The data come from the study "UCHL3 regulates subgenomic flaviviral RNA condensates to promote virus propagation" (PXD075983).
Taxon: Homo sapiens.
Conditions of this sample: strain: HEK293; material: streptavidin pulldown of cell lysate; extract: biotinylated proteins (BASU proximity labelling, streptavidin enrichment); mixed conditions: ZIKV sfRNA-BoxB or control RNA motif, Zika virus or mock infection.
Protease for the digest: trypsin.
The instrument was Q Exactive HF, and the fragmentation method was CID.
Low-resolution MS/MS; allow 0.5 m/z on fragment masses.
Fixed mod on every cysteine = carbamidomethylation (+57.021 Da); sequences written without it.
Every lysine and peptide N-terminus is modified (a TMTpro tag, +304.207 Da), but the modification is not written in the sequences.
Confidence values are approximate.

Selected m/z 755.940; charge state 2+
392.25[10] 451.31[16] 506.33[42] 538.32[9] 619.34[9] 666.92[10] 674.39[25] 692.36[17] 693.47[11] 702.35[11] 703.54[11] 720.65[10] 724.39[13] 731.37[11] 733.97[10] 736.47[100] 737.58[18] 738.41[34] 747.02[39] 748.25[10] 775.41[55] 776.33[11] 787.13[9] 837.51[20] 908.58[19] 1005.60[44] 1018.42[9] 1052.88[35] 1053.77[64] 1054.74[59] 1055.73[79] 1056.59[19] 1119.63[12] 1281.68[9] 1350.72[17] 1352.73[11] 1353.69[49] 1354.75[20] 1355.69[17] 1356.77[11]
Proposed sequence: SNPATPTSK
How sure: 0.99
Modified residues: only the fixed ones | Intensity explained: 43% | Bonds covered: 7 of 8 | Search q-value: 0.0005 | Protein match: UPF0711 protein C18orf21 (C18orf21, Q32NC0) | Precursor neutral mass: 1509.865 Da
Peak identities: b1 (392.25), y1 (451.31), b2 (506.33), y2 (538.32), b4 (674.39), y4 (736.47), y4 isotope (737.58), parent-H2O++ (747.02), b5 (775.41), b5 isotope (776.33), y5 (837.51), y6 (908.58), y7 (1005.60), y8 (1119.63)